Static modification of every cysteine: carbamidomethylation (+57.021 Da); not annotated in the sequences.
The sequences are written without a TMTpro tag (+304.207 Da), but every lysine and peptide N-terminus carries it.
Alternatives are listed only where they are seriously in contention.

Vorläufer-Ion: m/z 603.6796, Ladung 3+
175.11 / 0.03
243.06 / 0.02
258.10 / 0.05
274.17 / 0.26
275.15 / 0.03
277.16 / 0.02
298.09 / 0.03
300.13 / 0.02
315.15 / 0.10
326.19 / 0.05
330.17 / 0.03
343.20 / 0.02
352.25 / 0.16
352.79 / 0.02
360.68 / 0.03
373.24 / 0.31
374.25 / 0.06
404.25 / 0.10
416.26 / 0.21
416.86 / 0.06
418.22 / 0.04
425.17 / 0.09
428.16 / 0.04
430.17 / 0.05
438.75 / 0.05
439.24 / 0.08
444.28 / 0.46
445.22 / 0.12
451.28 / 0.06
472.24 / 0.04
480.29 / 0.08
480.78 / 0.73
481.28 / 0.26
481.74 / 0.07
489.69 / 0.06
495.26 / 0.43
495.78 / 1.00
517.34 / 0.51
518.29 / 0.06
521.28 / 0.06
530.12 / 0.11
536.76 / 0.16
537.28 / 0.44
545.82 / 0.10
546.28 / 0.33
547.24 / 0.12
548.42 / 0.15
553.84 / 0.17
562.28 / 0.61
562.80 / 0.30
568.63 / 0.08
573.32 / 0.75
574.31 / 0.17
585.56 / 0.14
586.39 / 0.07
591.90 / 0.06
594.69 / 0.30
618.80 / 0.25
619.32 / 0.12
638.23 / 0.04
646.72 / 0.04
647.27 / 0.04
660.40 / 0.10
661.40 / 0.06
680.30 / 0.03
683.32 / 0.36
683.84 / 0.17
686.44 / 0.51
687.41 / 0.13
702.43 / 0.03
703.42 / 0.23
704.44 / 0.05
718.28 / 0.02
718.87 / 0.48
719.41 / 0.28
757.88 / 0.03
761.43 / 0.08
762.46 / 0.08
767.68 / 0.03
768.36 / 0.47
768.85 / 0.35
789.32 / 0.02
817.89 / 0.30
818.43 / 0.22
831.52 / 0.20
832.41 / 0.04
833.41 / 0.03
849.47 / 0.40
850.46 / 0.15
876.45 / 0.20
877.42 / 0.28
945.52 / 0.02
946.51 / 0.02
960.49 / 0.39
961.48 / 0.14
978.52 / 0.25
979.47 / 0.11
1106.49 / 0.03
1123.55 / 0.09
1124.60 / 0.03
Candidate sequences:
1) VIWQEYLEAVVR 99%
Modifications: only the fixed ones; Chemical formula: C79[13C]7H134N18[15N]2O22; Theoretical neutral mass: 1808.0157 Da; Precursor mass error: +0.7 ppm; Bonds covered: 11 of 11; Organism: Streptomyces formicae; Neutral mass: 1808.017 Da; Order not fixed by the main ion series: none
Peak annotations:
mz,ion
175.11,y1
274.17,y2
352.25,b3++
373.24,y3
374.25,y3 iso1
404.25,b1
416.26,y7-H2O++ or b4++
425.17,y7++
444.28,y4
445.22,y4 iso1
480.78,b5++ or y8-H2O++
489.69,y8++
517.34,b2
518.29,b2 iso1
562.28,b6++
573.32,y5
574.31,y5 iso1
618.80,b7++
683.32,b8++
686.44,y6
687.41,y6 iso1
703.42,b3 or y11++
718.87,b9++
768.36,b10++
817.89,b11++
831.52,b4
849.47,y7
850.46,y7 iso1
960.49,b5
961.48,b5 iso1
978.52,y8
979.47,y8 iso1
1123.55,b6
1124.60,b6 iso1

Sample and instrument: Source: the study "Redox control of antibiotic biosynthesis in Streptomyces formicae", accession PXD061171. The sample derives from Streptomyces formicae. Experimental condition: material: whole-cell biomass; medium: SFM agar; time: 5 days growth. Digestion enzyme: trypsin. Mass spectrometer Orbitrap Eclipse, fragmentation CID. MS2 resolution: low (0.5 m/z tolerance).